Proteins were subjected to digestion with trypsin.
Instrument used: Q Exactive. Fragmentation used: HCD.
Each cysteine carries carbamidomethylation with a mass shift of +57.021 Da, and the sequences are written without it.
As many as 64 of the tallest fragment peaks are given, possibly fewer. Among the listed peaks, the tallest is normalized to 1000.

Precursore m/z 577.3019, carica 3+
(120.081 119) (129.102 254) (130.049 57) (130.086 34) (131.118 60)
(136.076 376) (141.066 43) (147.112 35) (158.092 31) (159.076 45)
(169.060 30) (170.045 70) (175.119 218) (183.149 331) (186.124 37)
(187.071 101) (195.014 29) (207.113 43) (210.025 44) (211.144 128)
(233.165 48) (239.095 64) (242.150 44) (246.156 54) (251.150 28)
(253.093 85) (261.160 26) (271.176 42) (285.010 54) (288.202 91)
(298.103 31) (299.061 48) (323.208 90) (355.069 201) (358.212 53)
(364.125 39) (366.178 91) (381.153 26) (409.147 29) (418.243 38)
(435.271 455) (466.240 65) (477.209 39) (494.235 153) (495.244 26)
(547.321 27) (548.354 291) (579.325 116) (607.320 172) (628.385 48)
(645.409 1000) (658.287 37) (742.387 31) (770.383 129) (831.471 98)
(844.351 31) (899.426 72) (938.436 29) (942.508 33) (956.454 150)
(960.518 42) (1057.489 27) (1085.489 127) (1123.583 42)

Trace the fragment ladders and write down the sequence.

For the precursor at m/z 577.3019 in charge state 3+, the neutral mass is 1728.884 Da.

y series read C-terminus first; origin at water plus a proton (19.018):
y1 175.119: +156.101 = R
y2 288.202: +113.083 = L/I
y3 435.271: +147.069 = F
y4 548.354: +113.083 = L/I
y5 645.409: +97.055 = P
y ion 831.471: +186.062 = a gap, perhaps W, or A + D, or E + G
y ion 960.518: +129.047 = E
y ion 1123.583: +163.065 = Y
Last y ion to whole peptide (MH+): 606.31 = a stretch of undetermined residues

b ladder as read from the N-terminus, with a proton (1.007) as the base:
b2 242.150: +241.143 = a gap, perhaps L/I + Q
b4 494.235: +252.085 = a gap, perhaps D + H
b5 607.320: +113.085 = L/I
b6 770.383: +163.063 = Y
b7 899.426: +129.043 = E
b8 956.454: +57.028 = G
b9 1085.489: +129.035 = E

What the steps support is {241.143}{252.085}LYEGEPLFLR; they leave the rest open. Each L may be isoleucine.

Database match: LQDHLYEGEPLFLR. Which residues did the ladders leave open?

241.143 = LQ (calculated 241.143)
252.085 = DH (calculated 252.086)
Calculated mass 1728.884 Da; observed 1728.884 Da.

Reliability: 99%
Marked peaks: 120.081 imm(F), 136.076 imm(Y), 158.092 y_1-NH3, 159.076 int. EG-CO, 169.060 int. EG-H2O, 175.119 y_1, 183.149 int. PL-CO, 187.071 int. EG, 211.144 int. PL, 233.165 int. LF-CO, 242.150 b_2, 251.150 int. HL, 253.093 int. DH, 261.160 int. LF, 271.176 y_2-NH3, 288.202 y_2, 323.208 y_5(2+), 358.212 int. PLF, 366.178 int. DHL, 381.153 int. QDH, 418.243 y_3-NH3, 435.271 y_3, 466.240 a_4, 477.209 b_4-NH3, 494.235 b_4, 548.354 y_4, 579.325 a_5, 607.320 b_5, 628.385 y_5-NH3, 645.409 y_5, 742.387 a_6, 770.383 b_6, 831.471 y_7, 899.426 b_7, 938.436 b_8-H2O, 942.508 y_8-H2O, 956.454 b_8, 960.518 y_8, 1057.489 a_9, 1085.489 b_9, 1123.583 y_9